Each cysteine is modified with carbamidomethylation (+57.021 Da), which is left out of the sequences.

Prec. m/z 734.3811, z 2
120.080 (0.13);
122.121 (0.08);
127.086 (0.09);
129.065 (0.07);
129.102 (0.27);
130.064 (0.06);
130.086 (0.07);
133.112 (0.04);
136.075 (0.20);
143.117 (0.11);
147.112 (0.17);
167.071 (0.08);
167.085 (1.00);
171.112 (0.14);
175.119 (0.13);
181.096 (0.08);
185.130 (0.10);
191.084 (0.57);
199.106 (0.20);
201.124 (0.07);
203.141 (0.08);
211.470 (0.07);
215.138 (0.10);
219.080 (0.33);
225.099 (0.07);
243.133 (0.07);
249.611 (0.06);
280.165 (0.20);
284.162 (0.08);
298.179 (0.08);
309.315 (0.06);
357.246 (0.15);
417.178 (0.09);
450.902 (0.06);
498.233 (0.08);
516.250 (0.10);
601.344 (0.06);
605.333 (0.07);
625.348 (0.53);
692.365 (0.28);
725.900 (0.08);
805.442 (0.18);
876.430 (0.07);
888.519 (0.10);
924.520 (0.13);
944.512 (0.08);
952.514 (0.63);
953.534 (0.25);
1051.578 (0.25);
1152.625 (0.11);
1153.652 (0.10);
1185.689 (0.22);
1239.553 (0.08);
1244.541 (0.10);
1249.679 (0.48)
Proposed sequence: M[Oxidation]APTVFLSM[Oxidation]TPLK, almost certain, 99%
Chemical formula: C66H110N14O19S2
Share of listed intensity explained: 58%
Bond coverage: 9 of 12
Protein match: Sideroflexin-4 (SFXN4, Q6P4A7)
Location: 117-129
Observed mass: 1466.748 Da
Ion assignments:
120.080 (0.13) F immonium;
122.121 (0.08) n/a;
127.086 (0.09) n/a;
129.065 (0.07) n/a;
129.102 (0.27) y(1)-18;
130.064 (0.06) n/a;
130.086 (0.07) y(1)-17;
133.112 (0.04) n/a;
136.075 (0.20) n/a;
143.117 (0.11) n/a;
147.112 (0.17) y(1);
167.071 (0.08) n/a;
167.085 (1.00) n/a;
171.112 (0.14) int PT-28;
175.119 (0.13) n/a;
181.096 (0.08) int PT-18;
185.130 (0.10) n/a;
191.084 (0.57) a(2);
199.106 (0.20) int PT;
201.124 (0.07) int TV;
203.141 (0.08) n/a;
211.470 (0.07) n/a;
215.138 (0.10) n/a;
219.080 (0.33) b(2);
225.099 (0.07) n/a;
243.133 (0.07) n/a;
249.611 (0.06) n/a;
280.165 (0.20) n/a;
284.162 (0.08) n/a;
298.179 (0.08) n/a;
309.315 (0.06) n/a;
357.246 (0.15) y(3);
417.178 (0.09) b(4);
450.902 (0.06) n/a;
498.233 (0.08) b(5)-18;
516.250 (0.10) b(5);
601.344 (0.06) n/a;
605.333 (0.07) y(5);
625.348 (0.53) y(11)^2+;
692.365 (0.28) y(6);
725.900 (0.08) n/a;
805.442 (0.18) y(7);
876.430 (0.07) n/a;
888.519 (0.10) y(8)-64;
924.520 (0.13) n/a;
944.512 (0.08) n/a;
952.514 (0.63) y(8);
953.534 (0.25) n/a;
1051.578 (0.25) y(9);
1152.625 (0.11) y(10);
1153.652 (0.10) n/a;
1185.689 (0.22) y(11)-64;
1239.553 (0.08) n/a;
1244.541 (0.10) n/a;
1249.679 (0.48) y(11)

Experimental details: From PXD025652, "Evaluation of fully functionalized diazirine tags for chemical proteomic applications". Sample organism: Homo sapiens. Protease for the digest: trypsin. The fragmentation method was HCD, and the measurements were made on Orbitrap Fusion Lumos.